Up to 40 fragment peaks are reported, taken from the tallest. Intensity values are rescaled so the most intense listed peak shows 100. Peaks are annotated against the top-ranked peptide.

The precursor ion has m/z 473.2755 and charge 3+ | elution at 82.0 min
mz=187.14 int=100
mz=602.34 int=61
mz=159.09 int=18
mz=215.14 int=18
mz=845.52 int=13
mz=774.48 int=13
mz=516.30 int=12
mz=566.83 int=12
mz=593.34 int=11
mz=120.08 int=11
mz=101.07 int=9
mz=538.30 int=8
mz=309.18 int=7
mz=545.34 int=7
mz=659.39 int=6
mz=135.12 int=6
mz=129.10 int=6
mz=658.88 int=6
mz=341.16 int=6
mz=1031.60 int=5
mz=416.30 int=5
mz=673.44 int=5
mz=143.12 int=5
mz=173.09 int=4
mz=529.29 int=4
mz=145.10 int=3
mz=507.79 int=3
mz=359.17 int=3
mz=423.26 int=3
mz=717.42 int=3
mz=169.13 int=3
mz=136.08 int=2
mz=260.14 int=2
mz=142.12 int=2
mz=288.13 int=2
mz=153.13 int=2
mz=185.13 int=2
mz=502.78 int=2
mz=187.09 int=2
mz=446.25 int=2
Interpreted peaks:
- 416.30: y3 +LRK
- 545.34: y4 +E
- 673.44: y5 +K
- 774.48: y6 +T
- 845.52: y7 +A
- 423.26: y7(2+)
- 1031.60: y8 +W
- 516.30: y8(2+)
- 566.83: y9(2+) +T
- 602.34: y10(2+) +A
- 658.88: y11(2+) +L
- 215.14: b2 +TL
- 129.10: y1-H2O
- 507.79: y8-NH3(2+)
- 593.34: y10-H2O(2+)
- 187.14: a2
- 145.10: internal AT-CO
- 173.09: internal AT
- 185.13: internal LA
- 260.14: internal TW-CO
- 288.13: internal TW
- 341.16: internal ATW-H2O
- 359.17: internal ATW
- 159.09: W immonium
- 659.39: y11(2+) 13C
Possible peptides:
  TLATWATKELRK	99%
Theoretical neutral mass: 1416.8089 Da
Error: -3.0 ppm
Bonds covered: 9 of 11
Protein match: Importin subunit beta-1 (KPNB1, Q14974)
Protein's organism: Homo sapiens
Observed mass: 1416.805 Da
Order not shown by the fragments: L10-K12

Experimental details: Sample species: Homo sapiens. Digestion: trypsin. Fragmentation method: HCD.